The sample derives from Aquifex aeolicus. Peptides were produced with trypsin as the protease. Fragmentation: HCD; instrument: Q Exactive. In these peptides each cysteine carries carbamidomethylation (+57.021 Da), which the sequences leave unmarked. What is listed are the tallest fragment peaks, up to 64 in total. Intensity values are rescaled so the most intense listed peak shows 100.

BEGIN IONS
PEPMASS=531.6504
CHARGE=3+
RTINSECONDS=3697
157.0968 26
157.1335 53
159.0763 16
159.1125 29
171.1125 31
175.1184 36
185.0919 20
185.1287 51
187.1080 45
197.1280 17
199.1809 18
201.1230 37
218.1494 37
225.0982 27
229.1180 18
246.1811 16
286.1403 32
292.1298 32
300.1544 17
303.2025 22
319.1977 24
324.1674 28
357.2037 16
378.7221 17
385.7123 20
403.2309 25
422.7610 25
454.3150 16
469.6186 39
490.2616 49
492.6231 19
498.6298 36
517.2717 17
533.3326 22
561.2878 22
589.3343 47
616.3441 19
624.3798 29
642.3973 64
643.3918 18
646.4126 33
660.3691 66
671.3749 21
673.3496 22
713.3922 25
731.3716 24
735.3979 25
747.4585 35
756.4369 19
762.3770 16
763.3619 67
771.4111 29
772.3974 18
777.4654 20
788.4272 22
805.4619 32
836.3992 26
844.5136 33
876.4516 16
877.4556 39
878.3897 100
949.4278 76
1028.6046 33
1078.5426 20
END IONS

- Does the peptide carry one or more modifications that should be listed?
  No, there is none to report.

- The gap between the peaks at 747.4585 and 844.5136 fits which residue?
  A gap of 97.0551 fits proline (P), residue mass 97.0528.

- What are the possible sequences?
  VSHLKPSPTLTITAK (very strong, 99%)

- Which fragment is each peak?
  159.1125	a2+
187.1080	b2+
201.1230	y2-NH3+
218.1494	y2+
319.1977	y3+
324.1674	b3+
422.7610	y8++
469.6186	y13+++
498.6298	y14+++
533.3326	y5+
646.4126	y6+
747.4585	y7+
844.5136	y8+
1028.6046	y10+
Looks chimeric with: RVVVSTYQAVSGAGAK [z=3] - y5+ 403.2309, b4+ 454.3150, y6+ 490.2616, y7+ 589.3343, b6+ 642.3973, y8+ 660.3691, y9+ 788.4272, b7+ 805.4619